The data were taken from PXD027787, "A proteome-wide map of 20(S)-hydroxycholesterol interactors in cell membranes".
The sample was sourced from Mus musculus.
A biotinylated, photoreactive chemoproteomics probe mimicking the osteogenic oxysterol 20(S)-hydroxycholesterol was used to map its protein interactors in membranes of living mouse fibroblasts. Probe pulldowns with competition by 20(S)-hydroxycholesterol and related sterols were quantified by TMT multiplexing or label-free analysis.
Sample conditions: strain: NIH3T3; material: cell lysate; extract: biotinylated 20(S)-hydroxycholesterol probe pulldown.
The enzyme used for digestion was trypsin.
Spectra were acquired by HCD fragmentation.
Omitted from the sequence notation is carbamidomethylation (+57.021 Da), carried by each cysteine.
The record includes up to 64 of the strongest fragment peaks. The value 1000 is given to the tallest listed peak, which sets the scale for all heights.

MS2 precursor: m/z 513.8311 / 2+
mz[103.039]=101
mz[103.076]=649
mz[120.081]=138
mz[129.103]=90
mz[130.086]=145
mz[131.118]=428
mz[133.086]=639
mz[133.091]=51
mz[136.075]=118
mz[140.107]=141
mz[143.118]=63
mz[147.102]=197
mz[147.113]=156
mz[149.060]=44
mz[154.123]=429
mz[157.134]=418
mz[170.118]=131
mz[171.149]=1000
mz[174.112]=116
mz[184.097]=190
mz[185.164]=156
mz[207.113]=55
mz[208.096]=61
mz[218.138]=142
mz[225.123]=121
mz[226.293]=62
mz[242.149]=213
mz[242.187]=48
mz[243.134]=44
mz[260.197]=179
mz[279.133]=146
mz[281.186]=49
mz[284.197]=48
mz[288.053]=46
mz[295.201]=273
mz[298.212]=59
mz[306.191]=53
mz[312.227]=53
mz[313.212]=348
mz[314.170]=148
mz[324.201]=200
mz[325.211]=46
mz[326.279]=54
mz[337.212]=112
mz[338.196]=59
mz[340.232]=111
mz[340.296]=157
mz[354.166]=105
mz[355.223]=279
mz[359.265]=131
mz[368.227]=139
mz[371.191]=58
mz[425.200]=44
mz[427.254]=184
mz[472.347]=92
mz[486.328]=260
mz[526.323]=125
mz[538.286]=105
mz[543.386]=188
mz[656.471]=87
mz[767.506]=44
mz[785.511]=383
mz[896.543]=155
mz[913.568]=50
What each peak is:
147.113	y1 +K
260.197	y2 +L
359.265	y3 +V
472.347	y4 +L
543.386	y5 +A
656.471	y6 +L
785.511	y7 +E
913.568	y8 +Q
242.149	b2 +LQ
371.191	b3 +E
129.103	y1-H2O
130.086	y1-NH3
242.187	y2-H2O
767.506	y7-H2O
896.543	y8-NH3
225.123	b2-NH3
354.166	b3-NH3
538.286	b5-NH3
284.197	int ALV
298.212	int LAL
314.170	int ELA
427.254	int ELAL
Best match: LQELALVLK
Confidence: very high
Theoretical neutral mass: 1025.6485 Da | Source protein: Transmembrane protein 120A (Tmem120a, Q8C1E7) | Location: 58-66 | Measured neutral mass: 1025.648 Da | Order not fixed by the main ion series: none